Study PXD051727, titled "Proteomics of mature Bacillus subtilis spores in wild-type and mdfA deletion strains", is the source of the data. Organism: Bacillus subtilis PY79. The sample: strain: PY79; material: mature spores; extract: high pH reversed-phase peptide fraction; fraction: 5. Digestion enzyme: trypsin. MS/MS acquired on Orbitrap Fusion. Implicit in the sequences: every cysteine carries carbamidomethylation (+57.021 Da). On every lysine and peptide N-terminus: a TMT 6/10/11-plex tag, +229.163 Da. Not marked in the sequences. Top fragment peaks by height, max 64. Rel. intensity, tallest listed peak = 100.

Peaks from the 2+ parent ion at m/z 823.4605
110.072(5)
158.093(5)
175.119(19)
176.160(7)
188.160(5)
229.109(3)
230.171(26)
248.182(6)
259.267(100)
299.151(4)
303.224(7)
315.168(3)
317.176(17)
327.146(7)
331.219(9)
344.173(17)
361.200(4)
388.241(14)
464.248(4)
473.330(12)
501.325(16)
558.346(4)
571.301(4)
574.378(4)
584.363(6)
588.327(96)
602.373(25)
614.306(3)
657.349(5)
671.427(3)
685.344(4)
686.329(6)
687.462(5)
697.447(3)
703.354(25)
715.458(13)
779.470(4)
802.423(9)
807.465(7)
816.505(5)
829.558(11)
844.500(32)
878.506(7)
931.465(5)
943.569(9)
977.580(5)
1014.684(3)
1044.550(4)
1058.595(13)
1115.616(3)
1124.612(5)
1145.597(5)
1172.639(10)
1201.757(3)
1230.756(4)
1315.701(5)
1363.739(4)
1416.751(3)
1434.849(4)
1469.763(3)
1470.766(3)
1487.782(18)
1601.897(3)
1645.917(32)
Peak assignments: y1+ +R 175.119, y2+ +W 361.200, y5+ +GGI 588.327, y6+ +D 703.354, y7+ +V 802.423, y8+ +E 931.465, y9+ +I 1044.550, y10+ +T 1145.597, y12+ +GL 1315.701, b1+ +T 331.219, b2+ +G 388.241, b3+ +L 501.325, b4+ +T 602.373, b5+ +I 715.458, b6+ +E 844.500, b7+ +V 943.569, b8+ +D 1058.595, b9+ +G 1115.616, b10+ +G 1172.639, y1-NH3+ 158.093, y2-NH3+ 344.173, y5-NH3+ 571.301, y6-H2O+ 685.344, y6-NH3+ 686.329, b4-H2O+ 584.363, b5-H2O+ 697.447, a1+ 303.224, a3+ 473.330, a4+ 574.378, a5+ 687.462, a6+ 816.505, parent+ 1645.917, intact tag 230.171
Interpretation: TGLTIEVDGGIWR - 0.99
Modified residues: only the fixed ones
Chemical formula: C71[13C]4H121N18[15N]O22
Precursor error: +1.6 ppm
Organism: Bacillus subtilis